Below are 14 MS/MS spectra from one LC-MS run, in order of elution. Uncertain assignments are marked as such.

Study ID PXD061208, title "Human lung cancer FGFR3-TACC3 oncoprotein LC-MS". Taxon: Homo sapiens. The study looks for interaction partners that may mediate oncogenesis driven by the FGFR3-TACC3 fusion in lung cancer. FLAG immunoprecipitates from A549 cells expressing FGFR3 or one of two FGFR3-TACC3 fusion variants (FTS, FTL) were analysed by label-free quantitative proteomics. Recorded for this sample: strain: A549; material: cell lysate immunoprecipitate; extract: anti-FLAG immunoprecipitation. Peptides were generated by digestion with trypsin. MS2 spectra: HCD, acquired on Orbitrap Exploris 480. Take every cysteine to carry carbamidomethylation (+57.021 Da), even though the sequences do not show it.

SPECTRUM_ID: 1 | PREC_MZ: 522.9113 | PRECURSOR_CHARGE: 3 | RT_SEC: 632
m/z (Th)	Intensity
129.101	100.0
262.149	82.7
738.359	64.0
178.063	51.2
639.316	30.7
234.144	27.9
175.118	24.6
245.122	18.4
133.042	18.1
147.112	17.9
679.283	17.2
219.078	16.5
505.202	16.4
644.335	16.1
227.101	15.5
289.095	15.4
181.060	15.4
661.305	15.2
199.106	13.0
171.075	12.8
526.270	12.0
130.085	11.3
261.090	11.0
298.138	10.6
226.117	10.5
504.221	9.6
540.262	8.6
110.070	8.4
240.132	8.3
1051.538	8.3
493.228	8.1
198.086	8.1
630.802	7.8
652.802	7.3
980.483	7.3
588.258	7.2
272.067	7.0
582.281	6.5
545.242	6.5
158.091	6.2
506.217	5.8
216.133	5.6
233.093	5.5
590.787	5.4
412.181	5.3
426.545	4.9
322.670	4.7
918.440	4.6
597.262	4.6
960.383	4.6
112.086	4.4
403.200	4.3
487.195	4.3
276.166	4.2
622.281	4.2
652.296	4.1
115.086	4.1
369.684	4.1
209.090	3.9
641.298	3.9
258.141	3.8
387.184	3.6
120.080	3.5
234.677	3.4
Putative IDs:
  CQPEANKPTHNNR with an M+1 precursor | confident
Modified residues: only the fixed ones
Calculated mass: 1564.7165 Da
Protein: La-related protein 1B (LARP1B, Q659C4)
What each peak is: 175.118 (y1), 403.200 (y3), 540.262 (y4), 641.298 (y5), 738.359 (y6), 369.684 (y6++), 980.483 (y8), 1051.538 (y9), 526.270 (y9++), 590.787 (y10++), 639.316 (y11++), 426.545 (y11+++), 289.095 (b2), 158.091 (y1-NH3), 582.281 (y10-NH3++), 630.802 (y11-NH3++), 272.067 (b2-NH3), 133.042 (a1), 298.138 (int PEA), 412.181 (int PEAN), 110.070 (H immonium), 112.086 (R-NH3 immonium)

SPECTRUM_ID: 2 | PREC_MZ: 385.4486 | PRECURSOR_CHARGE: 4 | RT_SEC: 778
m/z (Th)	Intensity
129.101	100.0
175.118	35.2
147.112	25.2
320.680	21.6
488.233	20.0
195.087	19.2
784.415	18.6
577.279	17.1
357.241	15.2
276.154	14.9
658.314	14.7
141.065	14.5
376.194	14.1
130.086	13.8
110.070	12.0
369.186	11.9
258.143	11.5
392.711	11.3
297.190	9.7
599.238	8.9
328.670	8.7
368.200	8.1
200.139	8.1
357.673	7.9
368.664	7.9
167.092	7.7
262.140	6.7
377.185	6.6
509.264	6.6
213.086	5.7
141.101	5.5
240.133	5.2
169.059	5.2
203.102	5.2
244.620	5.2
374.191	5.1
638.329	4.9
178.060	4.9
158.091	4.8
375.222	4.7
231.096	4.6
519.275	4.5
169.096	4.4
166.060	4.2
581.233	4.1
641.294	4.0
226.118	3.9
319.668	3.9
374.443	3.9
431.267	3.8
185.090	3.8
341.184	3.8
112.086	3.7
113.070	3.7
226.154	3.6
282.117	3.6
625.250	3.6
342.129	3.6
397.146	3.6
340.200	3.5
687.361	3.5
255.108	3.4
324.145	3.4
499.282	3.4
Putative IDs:
  NS(-18.01)ATEAAKPAKPDEK | unlikely
  NSAT(-18.01)EAAKPAKPDEK | unlikely
These differ only in where the modification sits.
What each peak is (top candidate): 147.112 (y1), 276.154 (y2), 488.233 (y4), 244.620 (y4++), 687.361 (y6), 784.415 (y7), 392.711 (y7++), 262.140 (y7+++), 255.108 (b3), 129.101 (y1-H2O), 130.086 (y1-NH3), 258.143 (y2-H2O), 519.275 (y10-NH3++), 166.060 (b2-H2O), 369.186 (b8-H2O++), 297.190 (int AKP), 342.129 (int PDE)

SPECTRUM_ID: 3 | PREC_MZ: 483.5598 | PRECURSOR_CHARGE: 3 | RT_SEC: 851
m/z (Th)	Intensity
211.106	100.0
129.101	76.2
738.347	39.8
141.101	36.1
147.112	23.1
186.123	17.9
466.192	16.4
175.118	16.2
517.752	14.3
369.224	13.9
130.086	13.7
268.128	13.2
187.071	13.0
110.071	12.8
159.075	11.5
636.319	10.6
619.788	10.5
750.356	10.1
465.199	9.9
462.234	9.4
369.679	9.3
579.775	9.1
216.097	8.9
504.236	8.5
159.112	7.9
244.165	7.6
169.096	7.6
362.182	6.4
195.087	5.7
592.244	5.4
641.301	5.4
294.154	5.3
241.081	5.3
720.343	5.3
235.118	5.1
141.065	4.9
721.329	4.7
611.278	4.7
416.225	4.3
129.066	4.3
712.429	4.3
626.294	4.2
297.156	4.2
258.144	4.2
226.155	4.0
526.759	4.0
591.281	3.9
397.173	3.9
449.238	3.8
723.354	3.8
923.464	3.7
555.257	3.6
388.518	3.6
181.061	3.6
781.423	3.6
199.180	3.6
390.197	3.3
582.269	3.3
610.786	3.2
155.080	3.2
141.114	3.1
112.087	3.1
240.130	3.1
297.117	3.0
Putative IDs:
  IN(-17.03)GEEGKPHNNEK | likely
What each peak is: 147.112 (y1), 390.197 (y3), 504.236 (y4), 641.301 (y5), 738.347 (y6), 369.679 (y6++), 923.464 (y8), 462.234 (y8++), 526.759 (y9++), 591.281 (y10++), 619.788 (y11++), 211.106 (b2), 268.128 (b3), 397.173 (b4), 129.101 (y1-H2O), 130.086 (y1-NH3), 258.144 (y2-H2O), 720.343 (y6-H2O), 721.329 (y6-NH3), 517.752 (y9-H2O++), 582.269 (y10-H2O++), 610.786 (y11-H2O++), 611.278 (y11-NH3++), 240.130 (a3), 159.075 (int GE-CO), 186.123 (int GK), 187.071 (int GE), 226.155 (int KP), 235.118 (int PH), 592.244 (int PHNNE), 110.071 (H immonium)

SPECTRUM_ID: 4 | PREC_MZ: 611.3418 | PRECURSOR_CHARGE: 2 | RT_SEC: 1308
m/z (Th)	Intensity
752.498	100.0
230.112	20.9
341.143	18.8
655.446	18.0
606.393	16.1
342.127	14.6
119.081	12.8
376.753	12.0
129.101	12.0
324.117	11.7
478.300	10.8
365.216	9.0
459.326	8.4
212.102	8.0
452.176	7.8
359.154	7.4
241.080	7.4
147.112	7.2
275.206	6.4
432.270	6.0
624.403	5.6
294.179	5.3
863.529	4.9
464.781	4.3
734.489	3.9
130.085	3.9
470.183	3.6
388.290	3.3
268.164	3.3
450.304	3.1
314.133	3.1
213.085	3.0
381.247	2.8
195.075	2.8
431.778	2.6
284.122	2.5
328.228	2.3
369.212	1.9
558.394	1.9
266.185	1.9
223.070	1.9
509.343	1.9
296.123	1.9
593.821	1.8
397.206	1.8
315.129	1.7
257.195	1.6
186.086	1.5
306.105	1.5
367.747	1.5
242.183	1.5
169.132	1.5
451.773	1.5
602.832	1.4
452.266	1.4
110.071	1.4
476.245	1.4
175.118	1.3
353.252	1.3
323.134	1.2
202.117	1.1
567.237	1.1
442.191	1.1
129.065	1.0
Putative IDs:
  EE(-18.01)TQPPVALKK | possible
  E(-18.01)ETQPPVALKK | possible
  EET(-18.01)QPPVALKK | unlikely
These differ only in where the modification sits.
Protein: SERPINE1 mRNA-binding protein 1 (SERBP1, Q8NC51)
What each peak is (top candidate): 147.112 (y1), 275.206 (y2), 388.290 (y3), 459.326 (y4), 558.394 (y5), 655.446 (y6), 328.228 (y6++), 752.498 (y7), 376.753 (y7++), 241.080 (b2), 342.127 (b3), 470.183 (b4), 567.237 (b5), 129.101 (y1-H2O), 130.085 (y1-NH3), 257.195 (y2-H2O), 863.529 (y8-NH3), 432.270 (y8-NH3++), 223.070 (b2-H2O), 324.117 (b3-H2O), 452.176 (b4-H2O), 213.085 (a2), 314.133 (a3), 442.191 (a4), 602.832 (p-NH3++), 202.117 (int TQ-CO), 212.102 (int TQ-H2O), 230.112 (int TQ), 242.183 (int LK), 268.164 (int PVA), 294.179 (int PPV), 323.134 (int E(-18.01)TQ-H2O), 341.143 (int E(-18.01)TQ), 365.216 (int PPVA), 381.247 (int PVAL), 478.300 (int PPVAL), 509.343 (int PVALK), 606.393 (int PPVALK)

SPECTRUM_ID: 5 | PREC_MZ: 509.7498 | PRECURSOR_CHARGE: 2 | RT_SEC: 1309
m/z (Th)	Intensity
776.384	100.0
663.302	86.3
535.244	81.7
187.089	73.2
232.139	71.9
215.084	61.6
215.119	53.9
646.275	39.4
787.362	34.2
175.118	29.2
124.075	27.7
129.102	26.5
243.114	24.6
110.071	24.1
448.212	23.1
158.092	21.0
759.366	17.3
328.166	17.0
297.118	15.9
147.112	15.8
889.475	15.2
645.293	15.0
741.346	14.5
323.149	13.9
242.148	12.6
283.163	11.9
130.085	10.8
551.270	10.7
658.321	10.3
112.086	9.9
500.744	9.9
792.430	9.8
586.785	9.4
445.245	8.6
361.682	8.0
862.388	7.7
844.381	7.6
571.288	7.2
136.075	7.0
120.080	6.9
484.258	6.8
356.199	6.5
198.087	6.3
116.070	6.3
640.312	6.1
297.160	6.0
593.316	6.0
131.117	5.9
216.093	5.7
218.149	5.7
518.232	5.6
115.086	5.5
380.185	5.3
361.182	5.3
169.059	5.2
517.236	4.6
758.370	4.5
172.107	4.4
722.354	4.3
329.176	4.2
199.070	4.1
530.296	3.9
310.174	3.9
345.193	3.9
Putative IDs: not identified

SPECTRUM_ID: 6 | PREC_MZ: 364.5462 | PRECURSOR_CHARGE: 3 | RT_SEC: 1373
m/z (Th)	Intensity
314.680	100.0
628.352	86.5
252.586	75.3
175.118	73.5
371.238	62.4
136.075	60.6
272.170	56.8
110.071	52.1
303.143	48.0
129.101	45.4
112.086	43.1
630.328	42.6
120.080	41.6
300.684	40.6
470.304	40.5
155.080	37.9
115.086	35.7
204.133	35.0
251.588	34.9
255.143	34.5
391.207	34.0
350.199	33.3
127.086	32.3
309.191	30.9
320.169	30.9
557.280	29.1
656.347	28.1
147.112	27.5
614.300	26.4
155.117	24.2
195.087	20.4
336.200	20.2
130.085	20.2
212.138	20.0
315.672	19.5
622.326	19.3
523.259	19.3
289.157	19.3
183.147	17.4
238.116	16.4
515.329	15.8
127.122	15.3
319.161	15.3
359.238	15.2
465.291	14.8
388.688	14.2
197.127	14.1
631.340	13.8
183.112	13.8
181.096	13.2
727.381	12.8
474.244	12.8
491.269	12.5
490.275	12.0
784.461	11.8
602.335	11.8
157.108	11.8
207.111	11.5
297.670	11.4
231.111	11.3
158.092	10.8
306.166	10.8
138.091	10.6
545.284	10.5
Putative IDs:
  IGHTNVVVPR | confident
Modified residues: none
Calculated mass: 1090.6247 Da
Protein: Activity-dependent neuroprotector homeobox protein (ADNP, Q9H2P0)
Termini: one end was not made by the enzyme
What each peak is: 175.118 (y1), 272.170 (y2), 371.238 (y3), 470.304 (y4), 784.461 (y7), 523.259 (b5), 622.326 (b6), 157.108 (y1-H2O), 158.092 (y1-NH3), 255.143 (y2-NH3), 391.207 (b4-H2O), 110.071 (H immonium), 112.086 (R-NH3 immonium)

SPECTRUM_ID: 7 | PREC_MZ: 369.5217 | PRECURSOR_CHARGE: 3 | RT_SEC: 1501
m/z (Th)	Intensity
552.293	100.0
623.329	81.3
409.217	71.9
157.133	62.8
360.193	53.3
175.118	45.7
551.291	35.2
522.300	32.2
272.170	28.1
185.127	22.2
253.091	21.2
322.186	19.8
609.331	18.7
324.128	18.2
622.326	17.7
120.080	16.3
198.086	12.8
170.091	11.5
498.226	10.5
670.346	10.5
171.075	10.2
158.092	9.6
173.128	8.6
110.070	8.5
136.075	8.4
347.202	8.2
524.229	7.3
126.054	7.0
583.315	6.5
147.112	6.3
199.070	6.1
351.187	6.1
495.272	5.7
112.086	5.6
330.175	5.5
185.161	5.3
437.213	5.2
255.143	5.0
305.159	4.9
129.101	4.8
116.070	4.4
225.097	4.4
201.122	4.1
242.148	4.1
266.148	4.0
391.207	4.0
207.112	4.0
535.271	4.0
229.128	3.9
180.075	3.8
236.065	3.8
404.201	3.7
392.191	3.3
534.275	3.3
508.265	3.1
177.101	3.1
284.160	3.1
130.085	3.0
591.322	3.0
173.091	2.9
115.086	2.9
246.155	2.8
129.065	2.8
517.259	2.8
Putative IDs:
  DHAISLS(-18.01)EPR | possible
  DHAISLSE(-18.01)PR | unlikely
  DHAIS(-18.01)LSEPR | unlikely
These differ only in where the modification sits.
Protein: Protein PRRC2C (PRRC2C, Q9Y520)
What each peak is (top candidate): 175.118 (y1), 272.170 (y2), 583.315 (y5), 670.346 (y6), 253.091 (b2), 324.128 (b3), 437.213 (b4), 158.092 (y1-NH3), 255.143 (y2-NH3), 225.097 (a2), 409.217 (a4), 110.070 (H immonium), 112.086 (R-NH3 immonium)

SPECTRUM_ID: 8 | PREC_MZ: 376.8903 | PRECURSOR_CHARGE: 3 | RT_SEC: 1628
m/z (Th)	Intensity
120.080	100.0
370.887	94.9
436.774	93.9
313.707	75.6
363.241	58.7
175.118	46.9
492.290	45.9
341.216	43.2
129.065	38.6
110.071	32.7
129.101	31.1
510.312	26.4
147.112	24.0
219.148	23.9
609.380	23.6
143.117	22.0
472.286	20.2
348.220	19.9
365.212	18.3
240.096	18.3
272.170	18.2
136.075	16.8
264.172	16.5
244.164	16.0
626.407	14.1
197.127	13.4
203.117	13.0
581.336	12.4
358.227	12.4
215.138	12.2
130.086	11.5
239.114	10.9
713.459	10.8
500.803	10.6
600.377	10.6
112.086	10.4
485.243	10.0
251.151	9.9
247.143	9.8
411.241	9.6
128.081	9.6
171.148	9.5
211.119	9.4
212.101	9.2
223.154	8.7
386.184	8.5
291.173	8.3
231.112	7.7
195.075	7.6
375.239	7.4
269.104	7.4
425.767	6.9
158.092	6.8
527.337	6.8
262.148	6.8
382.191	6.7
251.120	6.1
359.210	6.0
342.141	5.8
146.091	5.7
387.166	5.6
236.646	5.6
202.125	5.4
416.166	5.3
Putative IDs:
  QQFVVVRPR | confident
Modified residues: none
Calculated mass: 1127.6564 Da
Protein: 3'-5' exoribonuclease HELZ2 (HELZ2, Q9BYK8)
What each peak is: 175.118 (y1), 272.170 (y2), 527.337 (y4), 264.172 (y4++), 626.407 (y5), 313.707 (y5++), 363.241 (y6++), 436.774 (y7++), 500.803 (y8++), 158.092 (y1-NH3), 411.241 (y3-NH3), 510.312 (y4-NH3), 609.380 (y5-NH3), 492.290 (y8-NH3++), 239.114 (b2-H2O), 240.096 (b2-NH3), 386.184 (b3-H2O), 387.166 (b3-NH3), 485.243 (b4-H2O), 370.887 (p-H2O+++), 219.148 (int FV-CO), 247.143 (int FV), 112.086 (R-NH3 immonium), 120.080 (F immonium)

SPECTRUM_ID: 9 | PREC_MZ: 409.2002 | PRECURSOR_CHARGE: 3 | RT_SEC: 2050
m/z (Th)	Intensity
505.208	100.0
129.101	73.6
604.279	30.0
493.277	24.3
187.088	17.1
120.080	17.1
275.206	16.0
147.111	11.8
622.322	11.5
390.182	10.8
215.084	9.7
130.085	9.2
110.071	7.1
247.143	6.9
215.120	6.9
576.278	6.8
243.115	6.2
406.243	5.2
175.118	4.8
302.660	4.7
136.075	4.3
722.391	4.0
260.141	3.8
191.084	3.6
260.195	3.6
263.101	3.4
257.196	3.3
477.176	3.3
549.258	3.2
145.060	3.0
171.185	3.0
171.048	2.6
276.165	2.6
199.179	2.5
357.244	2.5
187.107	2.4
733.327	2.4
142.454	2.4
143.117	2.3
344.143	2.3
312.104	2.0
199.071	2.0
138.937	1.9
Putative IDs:
  M(+15.99)IFD(-18.01)VESMKK | unlikely
What each peak is: 147.111 (y1), 275.206 (y2), 406.243 (y3), 493.277 (y4), 247.143 (y4++), 622.322 (y5), 505.208 (b4), 604.279 (b5), 733.327 (b6), 129.101 (y1-H2O), 130.085 (y1-NH3), 257.196 (y2-H2O), 302.660 (y5-H2O++), 243.115 (b2-H2O), 390.182 (b3-H2O), 576.278 (a5), 260.141 (int MK), 120.080 (F immonium)

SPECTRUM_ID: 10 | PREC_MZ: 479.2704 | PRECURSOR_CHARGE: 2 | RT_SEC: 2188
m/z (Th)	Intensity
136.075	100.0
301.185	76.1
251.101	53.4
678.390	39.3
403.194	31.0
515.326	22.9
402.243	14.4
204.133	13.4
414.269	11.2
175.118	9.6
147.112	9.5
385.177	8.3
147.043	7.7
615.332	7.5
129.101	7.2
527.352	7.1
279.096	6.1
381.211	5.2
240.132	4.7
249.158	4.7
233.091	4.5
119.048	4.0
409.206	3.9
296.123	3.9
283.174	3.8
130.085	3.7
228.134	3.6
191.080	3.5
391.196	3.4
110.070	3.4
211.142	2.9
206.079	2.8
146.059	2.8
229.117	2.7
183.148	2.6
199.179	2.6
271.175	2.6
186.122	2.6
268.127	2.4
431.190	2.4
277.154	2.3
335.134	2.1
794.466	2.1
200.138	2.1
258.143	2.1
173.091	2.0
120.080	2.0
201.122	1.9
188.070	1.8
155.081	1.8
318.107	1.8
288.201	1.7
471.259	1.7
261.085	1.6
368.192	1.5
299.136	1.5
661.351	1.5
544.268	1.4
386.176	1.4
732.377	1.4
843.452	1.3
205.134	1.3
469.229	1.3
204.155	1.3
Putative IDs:
  YD(-18.01)GIILPGK | likely
What each peak is: 147.112 (y1), 204.133 (y2), 301.185 (y3), 414.269 (y4), 527.352 (y5), 794.466 (y8), 261.085 (b2), 318.107 (b3), 431.190 (b4), 544.268 (b5), 129.101 (y1-H2O), 130.085 (y1-NH3), 186.122 (y2-H2O), 283.174 (y3-H2O), 233.091 (a2), 403.194 (a4), 155.081 (int PG), 183.148 (int LP-CO), 211.142 (int LP), 268.127 (int D(-18.01)GI), 381.211 (int D(-18.01)GII), 136.075 (Y immonium), 205.134 (y2 isotope)

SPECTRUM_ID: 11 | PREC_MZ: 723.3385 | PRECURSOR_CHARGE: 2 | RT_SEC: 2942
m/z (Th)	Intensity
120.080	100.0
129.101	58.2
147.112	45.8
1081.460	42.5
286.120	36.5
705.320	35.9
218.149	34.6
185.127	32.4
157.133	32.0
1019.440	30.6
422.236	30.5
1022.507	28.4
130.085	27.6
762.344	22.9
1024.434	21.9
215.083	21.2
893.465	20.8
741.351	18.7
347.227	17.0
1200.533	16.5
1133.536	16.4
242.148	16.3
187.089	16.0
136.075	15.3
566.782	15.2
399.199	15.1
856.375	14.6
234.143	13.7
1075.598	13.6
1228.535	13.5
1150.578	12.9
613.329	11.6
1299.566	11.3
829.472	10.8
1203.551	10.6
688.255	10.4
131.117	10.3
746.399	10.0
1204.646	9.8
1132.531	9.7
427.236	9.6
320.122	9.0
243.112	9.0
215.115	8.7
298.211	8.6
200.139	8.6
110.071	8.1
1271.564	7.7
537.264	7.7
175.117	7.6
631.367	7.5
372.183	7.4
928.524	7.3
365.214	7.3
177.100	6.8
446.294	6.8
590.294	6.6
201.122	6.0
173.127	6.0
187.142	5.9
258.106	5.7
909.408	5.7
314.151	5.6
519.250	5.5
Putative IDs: none found

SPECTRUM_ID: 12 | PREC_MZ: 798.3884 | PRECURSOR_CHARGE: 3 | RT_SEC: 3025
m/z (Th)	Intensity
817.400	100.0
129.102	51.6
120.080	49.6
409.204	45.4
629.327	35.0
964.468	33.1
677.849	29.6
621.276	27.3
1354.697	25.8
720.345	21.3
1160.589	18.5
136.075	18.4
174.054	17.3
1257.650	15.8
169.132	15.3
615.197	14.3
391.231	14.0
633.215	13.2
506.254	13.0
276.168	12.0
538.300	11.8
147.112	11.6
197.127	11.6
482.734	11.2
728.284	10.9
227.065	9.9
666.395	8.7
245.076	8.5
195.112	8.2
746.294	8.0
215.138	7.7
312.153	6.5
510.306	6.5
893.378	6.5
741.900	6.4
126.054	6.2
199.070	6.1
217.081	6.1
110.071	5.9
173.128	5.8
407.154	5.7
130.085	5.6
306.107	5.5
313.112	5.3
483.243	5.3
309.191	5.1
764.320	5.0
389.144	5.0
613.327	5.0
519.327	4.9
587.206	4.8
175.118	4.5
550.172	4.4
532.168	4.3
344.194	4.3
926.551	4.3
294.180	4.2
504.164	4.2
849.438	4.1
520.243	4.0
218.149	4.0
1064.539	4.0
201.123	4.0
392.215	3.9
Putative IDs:
  EDSW(+31.99)TLFKPPPVFPVDNSSAK | probable
Modified residues: dioxidation on W4
Calculated mass: 2392.1587 Da
Protein: FMR1-interacting protein NUFIP2 (NUFIP2, Q7Z417)
What each peak is: 147.112 (y1), 218.149 (y2), 392.215 (y4), 506.254 (y5), 621.276 (y6), 720.345 (y7), 817.400 (y8), 409.204 (y8++), 964.468 (y9), 482.734 (y9++), 1160.589 (y11), 1257.650 (y12), 629.327 (y12++), 1354.697 (y13), 677.849 (y13++), 741.900 (y14++), 245.076 (b2), 550.172 (b4), 764.320 (b6), 520.243 (b8++), 129.102 (y1-H2O), 130.085 (y1-NH3), 201.123 (y2-NH3), 227.065 (b2-H2O), 532.168 (b4-H2O), 633.215 (b5-H2O), 746.294 (b6-H2O), 893.378 (b7-H2O), 217.081 (a2), 169.132 (int PV-CO), 195.112 (int PP), 197.127 (int PV), 215.138 (int TL), 276.168 (int FK), 294.180 (int PPV), 306.107 (int SW(+31.99)), 312.153 (int PVD), 344.194 (int PVF), 389.144 (int SW(+31.99)T-H2O), 391.231 (int PPPV), 407.154 (int SW(+31.99)T), 538.300 (int PPPVF), 120.080 (F immonium)

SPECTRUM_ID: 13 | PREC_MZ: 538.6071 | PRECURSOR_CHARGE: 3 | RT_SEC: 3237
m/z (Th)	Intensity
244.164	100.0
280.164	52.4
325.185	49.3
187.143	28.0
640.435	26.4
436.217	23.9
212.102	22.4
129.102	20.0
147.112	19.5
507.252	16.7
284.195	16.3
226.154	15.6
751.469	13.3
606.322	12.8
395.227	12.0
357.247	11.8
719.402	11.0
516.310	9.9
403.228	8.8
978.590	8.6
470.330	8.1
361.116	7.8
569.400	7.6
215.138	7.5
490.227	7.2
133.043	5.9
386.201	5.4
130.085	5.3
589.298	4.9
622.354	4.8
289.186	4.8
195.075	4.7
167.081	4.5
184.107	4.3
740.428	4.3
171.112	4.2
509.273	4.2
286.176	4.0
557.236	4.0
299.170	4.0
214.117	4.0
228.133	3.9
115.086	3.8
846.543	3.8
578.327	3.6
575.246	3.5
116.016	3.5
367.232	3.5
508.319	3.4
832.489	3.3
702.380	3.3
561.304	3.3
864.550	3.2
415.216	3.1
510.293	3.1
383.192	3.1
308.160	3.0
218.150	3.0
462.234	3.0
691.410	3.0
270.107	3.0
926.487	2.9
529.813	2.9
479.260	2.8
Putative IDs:
  TIAECLADE(-18.01)LINAAK | possible
  TIAECLAD(-18.01)ELINAAK | unlikely
These differ only in where the modification sits.
Protein: Small ribosomal subunit protein uS7 (RPS5, P46782)
What each peak is (top candidate): 147.112 (y1), 218.150 (y2), 289.186 (y3), 403.228 (y4), 516.310 (y5), 740.428 (y7), 926.487 (y9), 215.138 (b2), 286.176 (b3), 415.216 (b4), 575.246 (b5), 129.102 (y1-H2O), 130.085 (y1-NH3), 386.201 (y4-NH3), 557.236 (b5-H2O), 187.143 (a2), 133.043 (C(cam) immonium)

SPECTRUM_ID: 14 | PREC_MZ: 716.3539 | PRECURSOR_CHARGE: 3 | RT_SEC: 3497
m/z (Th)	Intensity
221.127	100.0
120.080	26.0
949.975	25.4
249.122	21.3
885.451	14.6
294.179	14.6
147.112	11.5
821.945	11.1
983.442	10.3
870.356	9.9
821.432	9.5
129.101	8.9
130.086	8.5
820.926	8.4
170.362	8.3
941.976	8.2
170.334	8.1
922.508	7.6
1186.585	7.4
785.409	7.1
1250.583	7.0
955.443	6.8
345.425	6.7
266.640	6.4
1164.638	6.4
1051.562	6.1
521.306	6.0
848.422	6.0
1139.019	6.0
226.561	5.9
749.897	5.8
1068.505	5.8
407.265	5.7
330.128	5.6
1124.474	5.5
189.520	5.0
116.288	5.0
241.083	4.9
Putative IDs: no peptide assigned